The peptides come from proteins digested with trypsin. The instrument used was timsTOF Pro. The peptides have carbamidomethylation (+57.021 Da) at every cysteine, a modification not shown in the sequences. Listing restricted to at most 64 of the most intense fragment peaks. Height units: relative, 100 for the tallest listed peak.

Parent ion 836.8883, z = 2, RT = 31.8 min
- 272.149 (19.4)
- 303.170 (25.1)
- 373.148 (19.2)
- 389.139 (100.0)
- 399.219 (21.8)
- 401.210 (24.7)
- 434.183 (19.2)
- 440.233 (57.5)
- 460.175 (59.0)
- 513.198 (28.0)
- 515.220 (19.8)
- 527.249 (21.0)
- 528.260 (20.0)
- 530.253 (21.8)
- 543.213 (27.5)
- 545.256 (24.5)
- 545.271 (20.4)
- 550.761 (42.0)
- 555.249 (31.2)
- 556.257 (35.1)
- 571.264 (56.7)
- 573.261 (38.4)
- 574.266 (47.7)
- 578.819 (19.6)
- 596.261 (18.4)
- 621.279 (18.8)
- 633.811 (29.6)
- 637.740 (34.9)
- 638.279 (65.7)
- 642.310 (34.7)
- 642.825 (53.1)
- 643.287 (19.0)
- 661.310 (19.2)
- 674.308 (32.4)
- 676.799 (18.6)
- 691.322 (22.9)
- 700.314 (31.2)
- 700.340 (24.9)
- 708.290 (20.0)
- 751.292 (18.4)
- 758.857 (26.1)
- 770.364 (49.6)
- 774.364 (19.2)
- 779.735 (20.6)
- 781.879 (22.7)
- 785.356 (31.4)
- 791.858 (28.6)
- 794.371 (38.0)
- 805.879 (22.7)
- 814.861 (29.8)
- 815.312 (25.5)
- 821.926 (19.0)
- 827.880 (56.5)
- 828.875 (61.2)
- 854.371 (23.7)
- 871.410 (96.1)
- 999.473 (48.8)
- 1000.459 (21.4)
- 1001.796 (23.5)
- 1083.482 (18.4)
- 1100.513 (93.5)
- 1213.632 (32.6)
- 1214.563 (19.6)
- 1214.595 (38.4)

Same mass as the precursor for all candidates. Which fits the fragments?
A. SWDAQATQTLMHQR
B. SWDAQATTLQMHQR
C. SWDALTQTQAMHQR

C. Number of matched b and y ions: 6 for A, 6 for B and 13 for C.

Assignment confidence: 0.99
Fragment matches: 303.17: y2, 373.15: WDA internal, 389.14: b3, 440.23: y3, 460.18: b4, 550.76: y9++, 555.25: b5-H2O, 571.26: y4, 573.26: b5, 633.81: y11-H2O++, 642.31: y5, 642.83: y11++, 674.31: b6, 676.80: b12-H2O++, 691.32: y12-H2O++, 700.34: y12++, 770.36: y6, 827.88: p-H2O++, 854.37: y7-NH3, 871.41: y7, 999.47: y8, 1083.48: y9-NH3, 1100.51: y9